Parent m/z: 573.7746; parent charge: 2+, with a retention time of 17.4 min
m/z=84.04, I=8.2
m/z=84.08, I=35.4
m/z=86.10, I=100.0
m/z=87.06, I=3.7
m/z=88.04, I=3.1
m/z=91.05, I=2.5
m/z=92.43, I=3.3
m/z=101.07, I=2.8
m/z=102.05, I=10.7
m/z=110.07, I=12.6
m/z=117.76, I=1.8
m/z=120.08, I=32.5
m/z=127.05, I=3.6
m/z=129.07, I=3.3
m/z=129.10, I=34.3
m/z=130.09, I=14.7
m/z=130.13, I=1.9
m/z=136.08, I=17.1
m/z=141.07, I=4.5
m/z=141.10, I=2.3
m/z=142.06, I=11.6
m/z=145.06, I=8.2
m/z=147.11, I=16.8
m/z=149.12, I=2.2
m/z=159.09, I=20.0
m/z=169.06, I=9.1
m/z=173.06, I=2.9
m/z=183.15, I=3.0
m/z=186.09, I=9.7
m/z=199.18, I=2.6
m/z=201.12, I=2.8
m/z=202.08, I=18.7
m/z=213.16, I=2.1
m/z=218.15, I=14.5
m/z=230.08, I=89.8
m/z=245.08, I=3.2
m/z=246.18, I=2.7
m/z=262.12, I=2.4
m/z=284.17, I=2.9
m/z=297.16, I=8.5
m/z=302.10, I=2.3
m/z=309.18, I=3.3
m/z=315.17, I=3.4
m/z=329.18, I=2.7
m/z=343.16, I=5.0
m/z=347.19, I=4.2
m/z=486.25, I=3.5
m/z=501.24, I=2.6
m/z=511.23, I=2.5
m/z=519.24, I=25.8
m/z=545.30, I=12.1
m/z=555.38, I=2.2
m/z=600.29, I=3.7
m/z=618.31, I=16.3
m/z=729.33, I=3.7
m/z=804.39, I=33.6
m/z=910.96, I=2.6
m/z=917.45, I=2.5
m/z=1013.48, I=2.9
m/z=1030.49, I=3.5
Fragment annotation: 84.04 imm E-H2O; 84.08 imm K-NH3; 86.10 imm L/I; 88.04 imm D; 102.05 imm E; 129.10 y1-H2O; 130.09 y1-NH3; 145.06 a1; 147.11 y1; 159.09 imm W; 173.06 b1; 201.12 y2-NH3; 202.08 a2; 218.15 y2; 230.08 b2; 245.08 internal-DE; 315.17 a3; 329.18 y3-H2O; 343.16 b3; 347.19 y3; 511.23 b4-H2O; 519.24 y5; 600.29 y6-H2O; 618.31 y6; 804.39 y7
ID: [Carbamidomethyl]-DGIWVGDEAK
Estimated probability: 0.80
Alternatives: D[Carbamidomethyl]GIWVGDEAK, probability 0.10
The peaks do not settle the modification site.

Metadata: Sample details: organism: Helicobacter pylori. Digest: trypsin.